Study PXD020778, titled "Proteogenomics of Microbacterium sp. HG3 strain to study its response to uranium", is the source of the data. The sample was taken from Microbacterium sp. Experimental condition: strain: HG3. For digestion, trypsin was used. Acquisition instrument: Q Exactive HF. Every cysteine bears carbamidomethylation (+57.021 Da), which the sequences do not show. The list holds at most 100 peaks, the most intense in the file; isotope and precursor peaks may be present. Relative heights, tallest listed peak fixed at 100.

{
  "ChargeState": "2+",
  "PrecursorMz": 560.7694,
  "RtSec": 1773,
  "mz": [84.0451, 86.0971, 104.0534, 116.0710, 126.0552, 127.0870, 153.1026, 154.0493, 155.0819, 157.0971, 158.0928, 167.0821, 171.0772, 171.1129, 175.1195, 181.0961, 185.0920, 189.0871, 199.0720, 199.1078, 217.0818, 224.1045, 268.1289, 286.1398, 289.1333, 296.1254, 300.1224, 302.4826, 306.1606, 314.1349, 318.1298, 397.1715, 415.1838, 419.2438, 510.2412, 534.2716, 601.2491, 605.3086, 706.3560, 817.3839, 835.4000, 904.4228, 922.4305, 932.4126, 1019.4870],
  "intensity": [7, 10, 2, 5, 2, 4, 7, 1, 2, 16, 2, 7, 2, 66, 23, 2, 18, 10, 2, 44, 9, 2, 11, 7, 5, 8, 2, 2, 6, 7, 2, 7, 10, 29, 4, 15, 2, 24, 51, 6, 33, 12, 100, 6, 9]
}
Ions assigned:
| m/z | ion |
|---|---|
| 175.1195 | y1 |
| 306.1606 | y2 |
| 419.2438 | y3 |
| 534.2716 | y4 |
| 605.3086 | y5 |
| 706.3560 | y6 |
| 835.4000 | y7 |
| 922.4305 | y8 |
| 1019.4870 | y9 |
| 510.2412 | y9^2 |
| 199.1078 | b2 |
| 286.1398 | b3 |
| 415.1838 | b4 |
| 158.0928 | y1-NH3 |
| 289.1333 | y2-NH3 |
| 817.3839 | y7-H2O |
| 904.4228 | y8-H2O |
| 181.0961 | b2-H2O |
| 268.1289 | b3-H2O |
| 397.1715 | b4-H2O |
| 171.1129 | a2 |
| 157.0971 | int PS-CO |
| 167.0821 | int PS-H2O |
| 185.0920 | int PS |
| 189.0871 | int SE-CO |
| 199.0720 | int SE-H2O |
| 217.0818 | int SE |
| 296.1254 | int PSE-H2O |
| 314.1349 | int PSE |
| 318.1298 | int SET |
| 601.2491 | int PSETAD |
| 84.0451 | immonium E-H2O |
| 86.0971 | immonium L/I |
| 104.0534 | immonium M |
Candidates:
#1 TPSETADLMR (0.99)
Mods: none
Molecular formula: C45H77N13O18S
Theoretical neutral mass: 1119.5230 Da
Precursor mass error: +1.1 ppm
Share of listed intensity explained: 94%
Backbone bonds with an ion: 9 of 9
Order not shown by the fragments: none